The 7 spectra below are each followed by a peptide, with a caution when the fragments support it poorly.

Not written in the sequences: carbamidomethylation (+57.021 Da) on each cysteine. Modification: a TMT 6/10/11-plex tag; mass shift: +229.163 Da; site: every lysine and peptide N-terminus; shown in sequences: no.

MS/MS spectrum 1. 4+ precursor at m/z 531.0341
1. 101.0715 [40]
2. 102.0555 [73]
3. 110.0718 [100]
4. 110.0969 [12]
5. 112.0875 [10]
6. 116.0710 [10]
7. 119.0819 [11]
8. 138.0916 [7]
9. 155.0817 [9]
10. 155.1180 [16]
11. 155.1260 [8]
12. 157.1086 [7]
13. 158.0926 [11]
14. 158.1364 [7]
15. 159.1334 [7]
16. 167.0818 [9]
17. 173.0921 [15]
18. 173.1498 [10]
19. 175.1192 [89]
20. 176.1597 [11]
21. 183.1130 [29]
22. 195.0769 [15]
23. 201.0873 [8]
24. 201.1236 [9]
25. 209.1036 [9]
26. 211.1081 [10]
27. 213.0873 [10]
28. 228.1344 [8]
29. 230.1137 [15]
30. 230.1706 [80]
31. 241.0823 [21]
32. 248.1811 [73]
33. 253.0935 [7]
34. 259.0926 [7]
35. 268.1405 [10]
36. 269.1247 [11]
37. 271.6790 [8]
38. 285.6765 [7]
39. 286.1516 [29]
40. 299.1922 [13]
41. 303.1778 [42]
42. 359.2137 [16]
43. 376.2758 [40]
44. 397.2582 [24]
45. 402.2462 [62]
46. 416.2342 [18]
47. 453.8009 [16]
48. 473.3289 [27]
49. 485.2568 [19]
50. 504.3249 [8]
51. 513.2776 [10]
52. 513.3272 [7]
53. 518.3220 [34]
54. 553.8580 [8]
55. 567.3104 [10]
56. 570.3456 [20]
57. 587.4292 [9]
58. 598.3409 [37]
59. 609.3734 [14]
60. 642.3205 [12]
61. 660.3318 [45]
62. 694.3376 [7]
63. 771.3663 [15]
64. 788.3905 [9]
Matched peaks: 175.1192 (y1) | 303.1778 (y2) | 402.2462 (y3) | 660.3318 (y5) | 788.3905 (y6) | 587.4292 (b1) | 567.3104 (b5²⁺) | 157.1086 (y1-H2O) | 158.0926 (y1-NH3) | 286.1516 (y2-NH3) | 513.2776 (y4-H2O) | 642.3205 (y5-H2O) | 771.3663 (y6-NH3) | 397.2582 (b3-H3PO4²⁺) | 453.8009 (b4-H3PO4²⁺) | 518.3220 (b5-H3PO4²⁺) | 101.0715 (imm. Q) | 102.0555 (imm. E) | 110.0718 (imm. H) | 112.0875 (imm. R-NH3) | 230.1706 (whole tag)
Candidate sequences: {"KHS[Phospho]LEVTQEEVQR": "99%"}
Mods: phosphorylation on S3
Monoisotopic mass: 2120.1033 Da
Error: +1.9 ppm
Source protein: Microtubule-associated serine/threonine-protein kinase 4 (MAST4, O15021)
Species: Homo sapiens
Precursor neutral mass: 2120.107 Da

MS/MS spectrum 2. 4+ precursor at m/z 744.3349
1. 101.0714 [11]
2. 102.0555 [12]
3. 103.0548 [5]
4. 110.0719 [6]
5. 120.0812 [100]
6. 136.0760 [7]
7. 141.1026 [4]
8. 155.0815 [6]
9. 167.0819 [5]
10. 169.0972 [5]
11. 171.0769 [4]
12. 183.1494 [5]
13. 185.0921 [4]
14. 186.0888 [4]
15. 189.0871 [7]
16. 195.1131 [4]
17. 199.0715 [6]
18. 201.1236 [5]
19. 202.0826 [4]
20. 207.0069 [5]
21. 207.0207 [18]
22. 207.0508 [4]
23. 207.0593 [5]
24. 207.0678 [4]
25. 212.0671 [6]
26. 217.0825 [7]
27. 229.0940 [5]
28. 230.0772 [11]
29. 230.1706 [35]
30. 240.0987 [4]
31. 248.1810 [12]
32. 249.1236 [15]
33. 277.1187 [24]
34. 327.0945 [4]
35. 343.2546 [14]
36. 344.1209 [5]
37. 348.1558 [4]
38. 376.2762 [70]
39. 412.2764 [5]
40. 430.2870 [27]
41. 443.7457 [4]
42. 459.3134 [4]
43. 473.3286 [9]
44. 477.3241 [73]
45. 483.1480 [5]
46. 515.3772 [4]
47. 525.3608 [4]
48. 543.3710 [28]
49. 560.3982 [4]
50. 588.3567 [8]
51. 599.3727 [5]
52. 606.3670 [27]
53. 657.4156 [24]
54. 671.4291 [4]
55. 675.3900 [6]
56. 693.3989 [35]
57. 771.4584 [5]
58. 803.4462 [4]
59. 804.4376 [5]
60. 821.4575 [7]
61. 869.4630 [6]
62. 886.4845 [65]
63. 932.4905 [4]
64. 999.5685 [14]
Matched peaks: no assignments
Candidate sequences: none found
Precursor neutral mass: 2973.310 Da

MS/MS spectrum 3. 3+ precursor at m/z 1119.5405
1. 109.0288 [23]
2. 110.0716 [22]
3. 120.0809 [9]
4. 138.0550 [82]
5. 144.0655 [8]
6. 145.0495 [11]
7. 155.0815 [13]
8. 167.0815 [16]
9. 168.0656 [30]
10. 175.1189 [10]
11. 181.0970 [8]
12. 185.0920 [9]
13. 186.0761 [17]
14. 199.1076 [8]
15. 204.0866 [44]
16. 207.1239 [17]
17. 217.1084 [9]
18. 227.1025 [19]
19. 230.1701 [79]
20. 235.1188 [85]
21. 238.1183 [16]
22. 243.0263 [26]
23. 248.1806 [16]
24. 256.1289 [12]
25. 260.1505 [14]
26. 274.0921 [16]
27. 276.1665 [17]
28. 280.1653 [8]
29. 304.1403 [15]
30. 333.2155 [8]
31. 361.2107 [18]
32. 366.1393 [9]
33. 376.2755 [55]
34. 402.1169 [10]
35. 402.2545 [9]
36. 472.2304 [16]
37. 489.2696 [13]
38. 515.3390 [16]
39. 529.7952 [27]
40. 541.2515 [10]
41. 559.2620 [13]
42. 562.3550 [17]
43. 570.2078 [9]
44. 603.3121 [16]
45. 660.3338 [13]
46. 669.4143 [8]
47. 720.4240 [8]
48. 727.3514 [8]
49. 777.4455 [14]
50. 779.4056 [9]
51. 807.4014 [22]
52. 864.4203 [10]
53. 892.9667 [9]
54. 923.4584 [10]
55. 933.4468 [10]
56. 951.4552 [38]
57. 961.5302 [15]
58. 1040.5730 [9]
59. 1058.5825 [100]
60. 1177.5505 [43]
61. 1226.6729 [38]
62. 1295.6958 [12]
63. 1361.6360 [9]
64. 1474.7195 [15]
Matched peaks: 376.2755 (y1) | 562.3550 (y2) | 720.4240 (y4) | 777.4455 (y5) | 961.5302 (y7) | 1058.5825 (y8) | 529.7952 (y8²⁺) | 1226.6729 (y10) | 361.2107 (b1) | 489.2696 (b2) | 603.3121 (b3) | 660.3338 (b4) | 807.4014 (b5) | 864.4203 (b6) | 951.4552 (b7) | 1177.5505 (b9) | 1361.6360 (b11) | 1474.7195 (b12) | 1040.5730 (y8-H2O) | 1295.6958 (y11-H3PO4) | 892.9667 (y16-H3PO4²⁺) | 933.4468 (b7-H2O) | 333.2155 (a1) | 779.4056 (a5) | 923.4584 (a7) | 155.0815 (internal PG) | 167.0815 (internal SP-H2O) | 181.0970 (internal TP-H2O) | 185.0920 (internal SP) | 199.1076 (internal TP) | 207.1239 (internal PH-CO) | 227.1025 (internal PE) | 235.1188 (internal PH) | 238.1183 (internal PGT-H2O) | 256.1289 (internal PGT) | 402.1169 (internal PHS[Phospho]) | 570.2078 (internal PHS[Phospho]PA) | 110.0716 (imm. H) | 120.0809 (imm. F) | 230.1701 (whole tag)
Candidate sequences: {"MQNGFGSPEPSLPGTPHS[Phospho]PAPPSGGTWK": "90%", "MQNGFGSPEPSLPGT[Phospho]PHSPAPPSGGTWK": "10%"}
Mods: phosphorylation on S18
Monoisotopic mass: 3355.6103 Da
Error: -3.2 ppm
Source protein: Zinc finger protein 687 (ZNF687, Q8N1G0)
Species: Homo sapiens
Precursor neutral mass: 3355.600 Da

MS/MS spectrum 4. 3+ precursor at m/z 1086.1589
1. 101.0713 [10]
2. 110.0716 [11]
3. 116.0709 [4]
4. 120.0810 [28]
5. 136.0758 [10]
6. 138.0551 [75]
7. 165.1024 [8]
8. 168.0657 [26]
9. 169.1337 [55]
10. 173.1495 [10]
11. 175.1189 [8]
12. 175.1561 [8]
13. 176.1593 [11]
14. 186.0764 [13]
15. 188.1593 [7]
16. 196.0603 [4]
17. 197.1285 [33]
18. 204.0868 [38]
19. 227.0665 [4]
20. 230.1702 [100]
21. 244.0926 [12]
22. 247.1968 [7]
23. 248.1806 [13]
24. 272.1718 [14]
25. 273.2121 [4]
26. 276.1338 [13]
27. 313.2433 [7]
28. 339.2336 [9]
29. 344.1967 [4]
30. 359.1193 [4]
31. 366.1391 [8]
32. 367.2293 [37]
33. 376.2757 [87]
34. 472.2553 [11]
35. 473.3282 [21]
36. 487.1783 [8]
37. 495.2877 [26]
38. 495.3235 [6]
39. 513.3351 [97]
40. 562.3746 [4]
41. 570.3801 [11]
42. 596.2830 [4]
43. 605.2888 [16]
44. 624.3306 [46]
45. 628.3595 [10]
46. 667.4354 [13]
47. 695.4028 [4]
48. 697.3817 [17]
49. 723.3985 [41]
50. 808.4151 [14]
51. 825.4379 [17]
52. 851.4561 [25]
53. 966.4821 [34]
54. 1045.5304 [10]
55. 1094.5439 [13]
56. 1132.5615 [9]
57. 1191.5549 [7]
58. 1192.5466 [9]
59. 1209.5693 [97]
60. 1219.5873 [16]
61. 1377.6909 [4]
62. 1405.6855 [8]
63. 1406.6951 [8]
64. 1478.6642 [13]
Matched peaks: 376.2757 (y1) | 513.3351 (y2) | 628.3595 (y3) | 367.2293 (b1) | 495.2877 (b2) | 624.3306 (b3) | 723.3985 (b4) | 851.4561 (b5) | 966.4821 (b6) | 1094.5439 (b7) | 1209.5693 (b8) | 605.2888 (b8²⁺) | 1405.6855 (b10) | 495.3235 (y2-H2O) | 697.3817 (y4-H3PO4) | 825.4379 (y5-H3PO4) | 1045.5304 (y7-H3PO4) | 1132.5615 (y8-H3PO4) | 1219.5873 (y9-H3PO4) | 1478.6642 (y12-H3PO4) | 1191.5549 (b8-H2O) | 1192.5466 (b8-NH3) | 596.2830 (b8-H2O²⁺) | 339.2336 (a1) | 695.4028 (a4) | 1377.6909 (a10) | 169.1337 (internal PV-CO) | 197.1285 (internal PV) | 244.0926 (internal QD) | 276.1338 (internal FQ) | 344.1967 (internal PVF) | 359.1193 (internal DQD) | 472.2553 (internal PVFQ) | 487.1783 (internal QDQD) | 101.0713 (imm. Q) | 110.0716 (imm. H) | 120.0810 (imm. F) | 136.0758 (imm. Y) | 230.1702 (whole tag) | 1406.6951 (b10 iso1)
Candidate sequences: {"HQEVQDQDPVFQGSDSSGYQS[Phospho]DHK": "99%"}
Mods: phosphorylation on S21
Monoisotopic mass: 3255.4512 Da
Error: +1.1 ppm
Source protein: DNA-directed RNA polymerase I subunit RPA43 (POLR1F, Q3B726)
Species: Homo sapiens
Precursor neutral mass: 3255.455 Da

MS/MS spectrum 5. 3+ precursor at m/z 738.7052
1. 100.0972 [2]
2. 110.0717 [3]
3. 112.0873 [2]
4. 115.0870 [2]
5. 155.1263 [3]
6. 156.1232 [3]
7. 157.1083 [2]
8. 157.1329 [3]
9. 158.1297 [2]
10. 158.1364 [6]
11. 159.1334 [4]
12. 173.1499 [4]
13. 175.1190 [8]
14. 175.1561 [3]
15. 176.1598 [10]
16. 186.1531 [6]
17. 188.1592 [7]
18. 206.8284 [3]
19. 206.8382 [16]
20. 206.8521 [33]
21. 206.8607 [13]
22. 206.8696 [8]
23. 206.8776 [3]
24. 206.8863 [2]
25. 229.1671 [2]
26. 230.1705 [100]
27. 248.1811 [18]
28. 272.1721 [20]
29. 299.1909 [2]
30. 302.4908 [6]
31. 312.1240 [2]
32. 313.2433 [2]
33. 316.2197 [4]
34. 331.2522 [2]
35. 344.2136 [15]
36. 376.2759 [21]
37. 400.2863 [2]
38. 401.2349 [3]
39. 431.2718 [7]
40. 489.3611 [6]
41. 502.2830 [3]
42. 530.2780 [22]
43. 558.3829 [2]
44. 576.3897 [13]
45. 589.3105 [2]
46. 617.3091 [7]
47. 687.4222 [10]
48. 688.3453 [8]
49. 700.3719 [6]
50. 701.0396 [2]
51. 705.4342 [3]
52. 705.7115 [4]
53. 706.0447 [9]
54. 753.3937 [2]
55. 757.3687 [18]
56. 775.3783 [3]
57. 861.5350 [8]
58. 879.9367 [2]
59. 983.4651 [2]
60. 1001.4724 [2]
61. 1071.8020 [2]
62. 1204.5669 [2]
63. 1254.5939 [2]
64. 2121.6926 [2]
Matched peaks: 376.2759 (y1) | 489.3611 (y2) | 576.3897 (y3) | 705.4342 (y4) | 861.5350 (y5) | 431.2718 (y5²⁺) | 344.2136 (b1) | 401.2349 (b2) | 530.2780 (b3) | 617.3091 (b4) | 688.3453 (b5) | 558.3829 (y3-H2O) | 687.4222 (y4-H2O) | 757.3687 (b6-H3PO4) | 983.4651 (b8-H3PO4) | 1254.5939 (b10-H3PO4) | 316.2197 (a1) | 502.2830 (a3) | 589.3105 (a4) | 705.7115 (parent-H3PO4³⁺) | 112.0873 (imm. R-NH3) | 230.1705 (whole tag) | 706.0447 (parent-H3PO4³⁺ iso1)
Candidate sequences: {"NGESAS[Phospho]PERDRESLK at M+1": "95%"}
Mods: phosphorylation on S6
Monoisotopic mass: 2212.0891 Da
Source protein: Mediator of DNA damage checkpoint protein 1 (MDC1, Q14676)
Species: Homo sapiens
Precursor neutral mass: 2213.094 Da (M+1 peak)

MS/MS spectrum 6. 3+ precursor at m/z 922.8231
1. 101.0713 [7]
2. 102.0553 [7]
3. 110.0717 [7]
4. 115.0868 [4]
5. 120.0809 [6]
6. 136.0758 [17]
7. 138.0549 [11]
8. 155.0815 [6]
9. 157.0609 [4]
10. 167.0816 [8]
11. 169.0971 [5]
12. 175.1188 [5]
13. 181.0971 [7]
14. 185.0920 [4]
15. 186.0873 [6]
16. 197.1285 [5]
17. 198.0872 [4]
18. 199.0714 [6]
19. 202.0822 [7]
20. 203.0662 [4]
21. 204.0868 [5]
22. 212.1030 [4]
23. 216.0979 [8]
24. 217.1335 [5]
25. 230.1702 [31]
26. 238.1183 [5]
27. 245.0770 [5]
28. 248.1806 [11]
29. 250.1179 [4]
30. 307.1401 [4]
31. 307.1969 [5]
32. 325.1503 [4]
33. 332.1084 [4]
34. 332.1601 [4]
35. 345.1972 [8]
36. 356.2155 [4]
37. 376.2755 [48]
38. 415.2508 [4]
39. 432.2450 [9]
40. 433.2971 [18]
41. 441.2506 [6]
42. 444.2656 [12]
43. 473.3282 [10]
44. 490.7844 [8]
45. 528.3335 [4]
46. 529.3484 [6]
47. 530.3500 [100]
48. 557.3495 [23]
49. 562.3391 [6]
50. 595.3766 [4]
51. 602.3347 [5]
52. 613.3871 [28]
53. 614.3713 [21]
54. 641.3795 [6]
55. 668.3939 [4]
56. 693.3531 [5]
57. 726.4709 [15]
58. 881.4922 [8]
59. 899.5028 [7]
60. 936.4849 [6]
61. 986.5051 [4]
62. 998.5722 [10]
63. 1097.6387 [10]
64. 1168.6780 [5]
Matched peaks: no assignments
Candidate sequences: no reliable match
Precursor neutral mass: 2765.447 Da

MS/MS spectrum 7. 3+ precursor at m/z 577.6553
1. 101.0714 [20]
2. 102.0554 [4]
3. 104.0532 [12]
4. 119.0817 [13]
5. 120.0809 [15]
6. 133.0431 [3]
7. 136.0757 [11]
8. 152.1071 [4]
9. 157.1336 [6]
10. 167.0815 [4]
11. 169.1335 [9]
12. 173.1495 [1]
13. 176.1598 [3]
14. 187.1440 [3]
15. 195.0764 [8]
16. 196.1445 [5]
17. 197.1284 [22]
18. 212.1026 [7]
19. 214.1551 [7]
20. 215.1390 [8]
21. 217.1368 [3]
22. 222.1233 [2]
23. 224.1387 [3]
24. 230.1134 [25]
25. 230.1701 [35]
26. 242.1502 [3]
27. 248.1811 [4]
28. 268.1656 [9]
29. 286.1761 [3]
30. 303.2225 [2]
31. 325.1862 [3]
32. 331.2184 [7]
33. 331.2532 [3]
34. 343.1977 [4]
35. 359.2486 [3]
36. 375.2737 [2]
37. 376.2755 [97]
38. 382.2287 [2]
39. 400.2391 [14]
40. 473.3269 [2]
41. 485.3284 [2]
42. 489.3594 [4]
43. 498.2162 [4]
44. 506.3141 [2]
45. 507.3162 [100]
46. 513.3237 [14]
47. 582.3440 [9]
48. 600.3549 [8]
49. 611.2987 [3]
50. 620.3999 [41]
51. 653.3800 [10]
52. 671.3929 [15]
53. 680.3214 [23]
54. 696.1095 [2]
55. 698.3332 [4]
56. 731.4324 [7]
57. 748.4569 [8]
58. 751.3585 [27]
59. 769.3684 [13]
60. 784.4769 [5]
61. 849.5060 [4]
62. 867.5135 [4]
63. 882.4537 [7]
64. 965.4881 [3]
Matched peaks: 376.2755 (y1) | 507.3162 (y2) | 620.3999 (y3) | 748.4569 (y4) | 849.5060 (y5) | 331.2184 (b1) | 498.2162 (b2) | 611.2987 (b3) | 698.3332 (b4) | 769.3684 (b5) | 882.4537 (b6) | 359.2486 (y1-NH3) | 731.4324 (y4-NH3) | 400.2391 (b2-H3PO4) | 513.3237 (b3-H3PO4) | 600.3549 (b4-H3PO4) | 680.3214 (b4-H2O) | 671.3929 (b5-H3PO4) | 751.3585 (b5-H2O) | 784.4769 (b6-H3PO4) | 965.4881 (b7-H2O) | 303.2225 (a1) | 187.1440 (internal LT-CO) | 197.1284 (internal LT-H2O) | 212.1026 (internal TQ-H2O) | 214.1551 (internal QL-CO) | 215.1390 (internal LT) | 230.1134 (internal TQ) | 242.1502 (internal QL) | 268.1656 (internal ALT-H2O) | 286.1761 (internal ALT) | 325.1862 (internal LTQ-H2O) | 343.1977 (internal LTQ) | 101.0714 (imm. Q) | 104.0532 (imm. M) | 230.1701 (whole tag)
Candidate sequences: {"TS[Phospho]LSALTQLMK": "98%"}
Mods: phosphorylation on S2
Monoisotopic mass: 1729.9455 Da
Error: -0.8 ppm
Source protein: Syntaxin-binding protein 3 (STXBP3, O00186)
Species: Homo sapiens
Precursor neutral mass: 1729.944 Da

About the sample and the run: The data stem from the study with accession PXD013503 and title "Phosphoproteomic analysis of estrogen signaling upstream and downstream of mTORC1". Species: Homo sapiens. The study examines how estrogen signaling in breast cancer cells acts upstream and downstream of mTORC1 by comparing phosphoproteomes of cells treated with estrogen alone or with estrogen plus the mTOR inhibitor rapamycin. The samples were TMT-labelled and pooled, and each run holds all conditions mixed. Source instrument: Q Exactive.